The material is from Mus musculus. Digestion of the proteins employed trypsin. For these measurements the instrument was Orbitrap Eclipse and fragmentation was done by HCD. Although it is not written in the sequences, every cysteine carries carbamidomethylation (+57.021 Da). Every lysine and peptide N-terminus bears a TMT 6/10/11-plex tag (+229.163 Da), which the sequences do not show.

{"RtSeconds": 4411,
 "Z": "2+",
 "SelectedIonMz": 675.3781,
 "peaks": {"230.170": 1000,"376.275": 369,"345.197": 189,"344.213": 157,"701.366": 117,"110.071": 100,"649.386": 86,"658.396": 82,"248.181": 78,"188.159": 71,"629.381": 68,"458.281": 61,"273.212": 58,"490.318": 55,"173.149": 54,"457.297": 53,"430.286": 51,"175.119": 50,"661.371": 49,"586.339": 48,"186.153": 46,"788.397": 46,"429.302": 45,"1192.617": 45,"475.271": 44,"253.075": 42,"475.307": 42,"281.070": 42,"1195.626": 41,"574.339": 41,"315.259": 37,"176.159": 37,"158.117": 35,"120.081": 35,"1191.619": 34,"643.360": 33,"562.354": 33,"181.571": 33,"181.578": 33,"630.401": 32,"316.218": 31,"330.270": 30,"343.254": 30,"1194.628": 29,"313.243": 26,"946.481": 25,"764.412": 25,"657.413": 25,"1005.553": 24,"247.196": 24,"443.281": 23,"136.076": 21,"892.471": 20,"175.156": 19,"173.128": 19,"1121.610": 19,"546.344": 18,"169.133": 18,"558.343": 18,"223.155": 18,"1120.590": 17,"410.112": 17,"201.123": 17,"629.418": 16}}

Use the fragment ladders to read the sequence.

Precursor neutral mass is 1348.742 Da (m/z 675.3781, charge state 2+).

The y series goes from the C-terminus, and its starting value is water plus a proton (19.018):
y1 376.275: +357.257 = K(+229.16)
y2 562.354: +186.079 = W
y3 649.386: +87.032 = S
y4 764.412: +115.026 = D
y5 892.471: +128.059 = Q
y6 1005.553: +113.082 = L/I
The last y ion falls 344.20 short of MH+, which corresponds to D with the terminal +229.16

b ions: N-terminus first, starting mass one proton (1.007):
b1 345.197: +344.190 = D with the terminal +229.16
b2 458.281: +113.084 = L/I
b3 586.339: +128.058 = Q
b4 701.366: +115.027 = D
b5 788.397: +87.031 = S
Last b ion to whole peptide (MH+, less water): 543.34 = possibly K(+229.16) + W

This spectrum was matched to DIQDSWK, which has a computed mass of 1348.739 Da. The masses do not tell L from I, so that choice is not read from the ladders.

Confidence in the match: very high
Annotation: whole tag (230.170), b1+ (345.197), y1+ (376.275), a2+ (430.286), b2+ (458.281), a3+ (558.343), y2+ (562.354), b3+ (586.339), y3+ (649.386), b4+ (701.366), y4+ (764.412), b5+ (788.397), y5+ (892.471), y6+ (1005.553)